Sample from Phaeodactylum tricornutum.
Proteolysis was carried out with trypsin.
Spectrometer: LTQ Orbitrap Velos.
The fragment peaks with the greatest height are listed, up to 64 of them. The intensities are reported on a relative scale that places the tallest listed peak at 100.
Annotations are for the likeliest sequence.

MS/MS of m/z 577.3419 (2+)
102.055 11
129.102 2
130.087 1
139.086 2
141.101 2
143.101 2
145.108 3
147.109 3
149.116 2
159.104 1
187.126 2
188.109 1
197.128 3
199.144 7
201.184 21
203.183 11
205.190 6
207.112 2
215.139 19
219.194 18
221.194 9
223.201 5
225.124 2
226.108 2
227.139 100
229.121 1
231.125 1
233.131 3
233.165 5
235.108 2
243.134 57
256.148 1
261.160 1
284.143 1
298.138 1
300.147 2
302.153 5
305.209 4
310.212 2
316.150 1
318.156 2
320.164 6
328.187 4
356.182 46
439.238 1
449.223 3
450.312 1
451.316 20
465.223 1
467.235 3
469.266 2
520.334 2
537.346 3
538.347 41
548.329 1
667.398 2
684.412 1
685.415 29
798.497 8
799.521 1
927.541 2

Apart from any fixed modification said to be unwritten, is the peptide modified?
Yes. Mods: acetylation on the N-terminus and an iTRAQ 8-plex tag on K7.

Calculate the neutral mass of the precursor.
Evaluating 2 × (m/z − 1.00728) gives 1152.669 Da.

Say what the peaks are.
451.316 = y(1) +K(+304.21) | 538.347 = y(2) +S | 685.415 = y(3) +F | 798.497 = y(4) +L | 927.541 = y(5) +E | 227.139 = b(2) +(+42.01)-AL | 356.182 = b(3) +E | 469.266 = b(4) +L | 520.334 = y(2)-H2O | 667.398 = y(3)-H2O | 199.144 = a(2) | 328.187 = a(3) | 207.112 = int FS-CO | 215.139 = int LE-CO | 225.124 = int LE-H2O | 233.165 = int LF-CO | 235.108 = int FS | 243.134 = int LE | 261.160 = int LF | 102.055 = imm. E | 305.209 = intact tag

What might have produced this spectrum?
(+42.01)-ALELFSK(+304.21)
Confidence: 99%